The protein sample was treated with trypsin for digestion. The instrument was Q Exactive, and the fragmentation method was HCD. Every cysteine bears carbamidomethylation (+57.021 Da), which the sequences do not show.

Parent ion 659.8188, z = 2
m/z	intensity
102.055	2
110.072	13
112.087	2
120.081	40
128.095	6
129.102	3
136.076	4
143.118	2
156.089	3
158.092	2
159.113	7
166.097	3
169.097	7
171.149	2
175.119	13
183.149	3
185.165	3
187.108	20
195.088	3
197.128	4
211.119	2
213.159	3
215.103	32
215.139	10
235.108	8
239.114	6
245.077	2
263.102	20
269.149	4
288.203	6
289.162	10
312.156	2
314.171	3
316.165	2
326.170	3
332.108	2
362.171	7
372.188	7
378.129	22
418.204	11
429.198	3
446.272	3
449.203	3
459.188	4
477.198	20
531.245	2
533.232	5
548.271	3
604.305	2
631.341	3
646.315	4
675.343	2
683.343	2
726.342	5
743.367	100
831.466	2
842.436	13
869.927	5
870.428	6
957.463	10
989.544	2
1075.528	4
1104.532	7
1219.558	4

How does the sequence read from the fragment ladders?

Given a precursor m/z of 659.8188 and a charge of 2+, the neutral mass equals 1317.623 Da.

Start at 19.018 (water plus a proton) and follow the y series from the C-terminus:
y1 175.119: +156.101 = R
y2 289.162: +114.043 = N
y3 418.204: +129.042 = E
y4 533.232: +115.028 = D
y5 646.315: +113.083 = L/I
y6 743.367: +97.052 = P
y7 842.436: +99.069 = V
y8 957.463: +115.027 = possibly D
y9 1104.532: +147.069 = F
y10 1219.558: +115.026 = D
MH+ minus the last y ion: 99.07 = V

Starting from a proton (1.007), the b series reads from the N-terminus:
b2 215.103: +214.096 = perhaps D + V (order unknown)
b3 362.171: +147.068 = F
b4 477.198: +115.027 = possibly D

So far the sequence reads VDF(115.027 Da)VPLDENR, with masses in place of the unread parts. L is written for L/I.

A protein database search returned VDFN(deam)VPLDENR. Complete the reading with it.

- N(deam): calculated 115.027, observed 115.027
The peptide's calculated mass is 1317.620 Da.

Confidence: very strong, 99%
Peak assignments: 102.06 [Imm-E], 112.09 [Imm-R-NH3], 120.08 [Imm-F], 158.09 [y1-NH3], 175.12 [y1], 187.11 [a2], 197.13 [internal-VP], 215.10 [b2], 235.11 [internal-DF-CO], 245.08 [internal-DE], 263.10 [internal-DF], 289.16 [y2], 312.16 [internal-N(deam)VP], 326.17 [internal-PLD], 362.17 [b3], 372.19 [y6++], 378.13 [internal-DFN(deam)], 418.20 [y3], 449.20 [a4], 459.19 [b4-H2O], 477.20 [b4], 533.23 [y4], 646.32 [y5], 726.34 [y6-NH3], 743.37 [y6], 842.44 [y7], 957.46 [y8], 1104.53 [y9], 1219.56 [y10]